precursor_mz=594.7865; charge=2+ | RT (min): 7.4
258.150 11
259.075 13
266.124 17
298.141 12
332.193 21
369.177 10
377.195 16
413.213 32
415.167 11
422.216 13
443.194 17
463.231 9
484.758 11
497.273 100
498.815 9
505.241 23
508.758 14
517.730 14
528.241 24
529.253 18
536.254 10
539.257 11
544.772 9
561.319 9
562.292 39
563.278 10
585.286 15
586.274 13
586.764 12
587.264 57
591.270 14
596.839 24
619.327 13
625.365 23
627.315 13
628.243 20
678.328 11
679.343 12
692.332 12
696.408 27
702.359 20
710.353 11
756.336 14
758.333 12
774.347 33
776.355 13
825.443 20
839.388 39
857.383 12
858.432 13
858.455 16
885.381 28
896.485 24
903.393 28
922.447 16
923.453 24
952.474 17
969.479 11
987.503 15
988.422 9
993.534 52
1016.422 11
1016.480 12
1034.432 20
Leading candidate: ATLEM[Oxidation]VN[Deamidated]HEK
Match confidence: 0.99
Calculated monoisotopic mass: 1187.5492 Da; Explained intensity: 26%; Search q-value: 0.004; Neutral mass: 1187.558 Da; Order not fixed by the main ion series: A1-T2, H8-K10
Peak labels:
258.150 11 y(2)-H2O
259.075 13 unknown
266.124 17 unknown
298.141 12 unknown
332.193 21 unknown
369.177 10 unknown
377.195 16 unknown
413.213 32 y(3)
415.167 11 unknown
422.216 13 unknown
443.194 17 y(7)-H2O 2+
463.231 9 unknown
484.758 11 unknown
497.273 100 unknown
498.815 9 unknown
505.241 23 unknown
508.758 14 unknown
517.730 14 unknown
528.241 24 y(4)
529.253 18 unknown
536.254 10 unknown
539.257 11 unknown
544.772 9 unknown
561.319 9 unknown
562.292 39 unknown
563.278 10 unknown
585.286 15 unknown
586.274 13 precursor-NH3 2+
586.764 12 unknown
587.264 57 unknown
591.270 14 unknown
596.839 24 unknown
619.327 13 unknown
625.365 23 unknown
627.315 13 y(5)
628.243 20 unknown
678.328 11 unknown
679.343 12 unknown
692.332 12 unknown
696.408 27 unknown
702.359 20 unknown
710.353 11 y(6)-CH4SO
756.336 14 y(6)-H2O
758.333 12 b(7)-H2O
774.347 33 y(6)
776.355 13 b(7)
825.443 20 unknown
839.388 39 y(7)-CH4SO
857.383 12 unknown
858.432 13 unknown
858.455 16 unknown
885.381 28 y(7)-H2O
896.485 24 unknown
903.393 28 y(7)
922.447 16 unknown
923.453 24 unknown
952.474 17 y(8)-CH4SO
969.479 11 unknown
987.503 15 unknown
988.422 9 unknown
993.534 52 unknown
1016.422 11 unknown
1016.480 12 y(8)
1034.432 20 unknown

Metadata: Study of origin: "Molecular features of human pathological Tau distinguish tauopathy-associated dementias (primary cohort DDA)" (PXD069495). The specimen is from Homo sapiens. Conditions of this sample: material: cerebral cortex; clinical group: chronic traumatic encephalopathy; extract: sarkosyl-insoluble fraction. Protease for the digest: trypsin. Instrument used: timsTOF Pro.